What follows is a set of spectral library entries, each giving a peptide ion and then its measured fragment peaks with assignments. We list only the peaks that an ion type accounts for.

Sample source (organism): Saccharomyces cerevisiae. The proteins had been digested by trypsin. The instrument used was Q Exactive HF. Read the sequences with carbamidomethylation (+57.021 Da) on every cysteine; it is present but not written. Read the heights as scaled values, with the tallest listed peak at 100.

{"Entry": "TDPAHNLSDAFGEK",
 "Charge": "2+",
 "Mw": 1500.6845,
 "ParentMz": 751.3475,
 "productMz": [110.07,120.08,129.10,141.10,147.11,169.10,201.12,217.08,228.13,252.11,258.15,284.12,323.15,333.18,420.20,480.25,551.28,559.27,643.31,735.34,753.34,866.42,963.45,980.47,1117.52],
 "int": [100,49,66,11,55,9,12,14,10,28,12,9,10,51,14,43,49,44,8,11,38,30,11,58,8],
 "ion": ["imm(H)","imm(F)","y1-H2O","int PA-CO","y1","int PA","int LS","b2","int NL","int HN","y2-H2O","int DPA","int AHN","y3","int PAHN","y4","y5","y10²⁺","y12²⁺","y7-H2O","y7","y8","y9-NH3","y9","y10"]}
Probability: 99%

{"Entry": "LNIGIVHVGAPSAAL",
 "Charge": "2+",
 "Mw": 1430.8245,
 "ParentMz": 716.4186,
 "productMz": [110.07,132.10,200.14,203.14,211.11,228.13,256.13,285.16,294.16,327.17,341.22,365.19,381.21,398.24,407.24,458.26,747.45,903.54,957.55,974.58],
 "int": [28,30,33,16,28,100,19,7,5,15,6,16,5,14,18,5,24,5,6,19],
 "ion": ["imm(H)","y1","a2","y2","b2-NH3","b2","int APS","int NIG","int HVG","int APSA","b3","int HVGA","b4-NH3","b4","int GIVH","y5","b7","b9","b10-NH3","b10"]}
Probability: 99%

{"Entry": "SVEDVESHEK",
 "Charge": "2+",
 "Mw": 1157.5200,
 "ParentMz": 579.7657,
 "productMz": [84.08,102.06,110.07,129.10,147.11,159.11,187.11,199.07,217.08,225.10,245.08,258.14,267.11,276.16,336.13,344.14,354.14,413.21,500.25,629.29,728.35,843.39,954.41,972.42],
 "int": [10,6,12,18,3,100,17,2,2,8,3,3,8,3,3,2,8,8,8,3,3,3,2,4],
 "ion": ["imm(K-NH3)","imm(E)","imm(H)","y1-H2O","y1","a2","b2","int ES-H2O","int ES","int SH","int ED","y2-H2O","int HE","y2","int ESH-H2O","int VED","int ESH","y3","y4","y5","y6","y7","y8-H2O","y8"]}
Probability: 99%

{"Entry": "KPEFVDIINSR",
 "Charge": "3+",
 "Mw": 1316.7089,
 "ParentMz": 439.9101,
 "productMz": [112.09,120.08,158.09,175.12,199.11,209.13,226.15,227.10,245.12,249.12,262.15,277.12,337.19,355.20,358.18,359.17,362.17,374.17,376.19,472.25,473.24,484.26,489.28,502.27,573.34,584.36,588.27,601.33,602.36,698.35,716.36,801.45,829.44],
 "int": [7,76,17,43,11,10,24,33,17,8,17,4,26,11,8,29,5,31,100,4,8,8,69,29,5,4,18,11,13,9,31,4,8],
 "ion": ["imm(R-NH3)","imm(F)","y1-NH3","y1","int PE-CO","b2-NH3","b2","int PE","y2-NH3","int EF-CO","y2","int EF","b3-H2O","b3","y3-H2O","y3-NH3","int FVD","int PEF","y3","y4-NH3","int PEFV","b4-H2O","y4","b4","a5","y5-H2O","int PEFVD","b5","y5","b6-H2O","b6","a7","b7"]}
Probability: 99%

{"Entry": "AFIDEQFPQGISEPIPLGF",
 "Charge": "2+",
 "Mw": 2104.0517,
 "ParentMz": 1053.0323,
 "productMz": [166.09,191.12,219.11,223.11,268.17,283.14,314.13,332.20,336.19,373.13,376.19,396.22,415.23,433.24,447.22,486.22,548.27,558.26,576.27,612.30,704.33,851.39],
 "int": [16,15,17,15,32,38,10,4,18,16,5,28,3,100,5,3,3,4,4,16,5,5],
 "ion": ["y1","a2","b2","y2","int PLG","int PQG","int SEP","b3","y3","int DEQ","int FID","int PQGI","y4-H2O","y4","b4","int IDEQ","a5","b5-H2O","b5","int PQGISE","b6","b7"]}
Probability: 99%